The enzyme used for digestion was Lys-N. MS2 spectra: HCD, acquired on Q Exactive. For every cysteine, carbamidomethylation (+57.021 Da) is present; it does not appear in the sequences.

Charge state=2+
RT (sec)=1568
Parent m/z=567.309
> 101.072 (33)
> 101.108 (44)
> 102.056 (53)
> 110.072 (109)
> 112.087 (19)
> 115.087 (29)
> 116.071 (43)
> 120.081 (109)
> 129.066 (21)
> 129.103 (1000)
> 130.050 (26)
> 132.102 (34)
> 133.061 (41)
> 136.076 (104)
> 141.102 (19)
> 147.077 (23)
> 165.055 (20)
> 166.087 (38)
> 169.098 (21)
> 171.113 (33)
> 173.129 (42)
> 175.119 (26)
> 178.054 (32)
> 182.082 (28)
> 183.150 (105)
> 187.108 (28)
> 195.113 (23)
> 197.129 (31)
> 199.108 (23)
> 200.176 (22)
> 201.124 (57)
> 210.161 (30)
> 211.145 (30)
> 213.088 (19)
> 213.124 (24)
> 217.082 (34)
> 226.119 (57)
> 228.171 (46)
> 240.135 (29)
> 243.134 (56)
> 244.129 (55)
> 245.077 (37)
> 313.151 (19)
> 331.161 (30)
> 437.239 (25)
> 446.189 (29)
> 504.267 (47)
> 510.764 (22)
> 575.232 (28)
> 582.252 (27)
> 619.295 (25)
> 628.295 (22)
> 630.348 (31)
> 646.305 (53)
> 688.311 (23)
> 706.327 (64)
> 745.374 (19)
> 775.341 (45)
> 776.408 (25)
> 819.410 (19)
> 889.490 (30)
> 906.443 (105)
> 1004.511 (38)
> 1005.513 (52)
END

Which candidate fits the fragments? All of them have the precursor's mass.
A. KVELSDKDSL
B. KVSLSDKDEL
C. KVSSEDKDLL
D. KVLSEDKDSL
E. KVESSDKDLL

B. Per candidate, the matched b and y ions number 4 for A, 10 for B, 6 for C, 5 for D and 5 for E.

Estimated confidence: very high
Annotation: 101.108 -> a1, 102.056 -> imm. E, 132.102 -> y1, 200.176 -> a2, 210.161 -> b2-18, 211.145 -> b2-17, 228.171 -> b2, 243.134 -> y2-18, 437.239 -> b8^2+, 504.267 -> y4, 619.295 -> y5, 630.348 -> b6, 688.311 -> y6-18, 706.327 -> y6, 819.410 -> y7, 906.443 -> y8, 1005.513 -> y9